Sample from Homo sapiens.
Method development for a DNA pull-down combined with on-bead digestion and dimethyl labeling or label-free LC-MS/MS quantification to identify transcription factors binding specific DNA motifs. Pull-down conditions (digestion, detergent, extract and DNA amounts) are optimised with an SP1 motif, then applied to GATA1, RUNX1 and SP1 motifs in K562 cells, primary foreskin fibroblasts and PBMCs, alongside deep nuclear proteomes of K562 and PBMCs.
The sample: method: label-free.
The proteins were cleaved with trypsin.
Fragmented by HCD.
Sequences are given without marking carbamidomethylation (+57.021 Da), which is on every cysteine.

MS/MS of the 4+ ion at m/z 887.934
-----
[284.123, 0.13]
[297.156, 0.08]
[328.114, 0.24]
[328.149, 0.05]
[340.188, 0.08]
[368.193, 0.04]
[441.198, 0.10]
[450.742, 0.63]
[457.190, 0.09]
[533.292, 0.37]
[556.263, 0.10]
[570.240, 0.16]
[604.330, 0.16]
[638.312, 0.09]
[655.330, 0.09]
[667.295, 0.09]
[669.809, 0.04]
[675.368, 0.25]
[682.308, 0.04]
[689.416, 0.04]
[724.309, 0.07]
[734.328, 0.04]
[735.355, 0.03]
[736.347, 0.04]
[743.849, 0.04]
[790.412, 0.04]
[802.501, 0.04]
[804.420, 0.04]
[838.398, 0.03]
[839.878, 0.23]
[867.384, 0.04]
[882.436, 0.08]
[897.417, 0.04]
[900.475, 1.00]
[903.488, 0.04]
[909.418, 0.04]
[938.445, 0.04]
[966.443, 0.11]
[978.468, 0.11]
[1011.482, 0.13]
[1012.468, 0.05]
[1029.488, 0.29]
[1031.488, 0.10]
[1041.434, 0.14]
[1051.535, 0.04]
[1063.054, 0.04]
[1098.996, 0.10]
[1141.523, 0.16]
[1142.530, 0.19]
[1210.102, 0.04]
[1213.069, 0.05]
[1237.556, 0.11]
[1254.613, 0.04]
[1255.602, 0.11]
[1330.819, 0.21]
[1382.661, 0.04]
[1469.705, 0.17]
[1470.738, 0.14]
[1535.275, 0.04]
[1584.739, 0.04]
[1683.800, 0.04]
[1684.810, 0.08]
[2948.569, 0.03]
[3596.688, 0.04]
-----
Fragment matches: {"int GPE": 284.123, "int PQA": 297.156, "int PDD": 328.114, "int PET": 328.149, "int PEL": 340.188, "b3-H2O": 368.193, "int LPDD": 441.198, "y9 2+": 450.742, "int EPET": 457.190, "y5": 533.292, "int PETEV": 556.263, "int PDDLE": 570.240, "y6": 604.330, "int PETEVV": 655.330, "int PELPDD": 667.295, "b12-H2O 2+": 669.809, "y7": 675.368, "b6-H2O": 682.308, "b13-H2O 2+": 734.328, "y14 2+": 735.355, "b8-H2O": 882.436, "y9": 900.475, "b9-H2O": 1011.482, "b9-NH3": 1012.468, "b9": 1029.488, "b19-H2O 2+": 1031.488, "b11-H2O": 1237.556, "y14": 1469.705, "b14": 1584.739, "b15": 1683.800, "b15 isotope": 1684.810}
Peptide call: EKQQDATVEPETEVVGPELPDDLEPQAAPTSTK
Match probability: 90%
Chemical formula: C151H242N38O60 | Calculated monoisotopic mass: 3547.7053 Da | Taxon: Homo sapiens | Precursor neutral mass: 3547.707 Da | Residues the ladder does not order: E1-E9, P10-V14, G16-L19, P20-E24, P25-Q26, P29-K33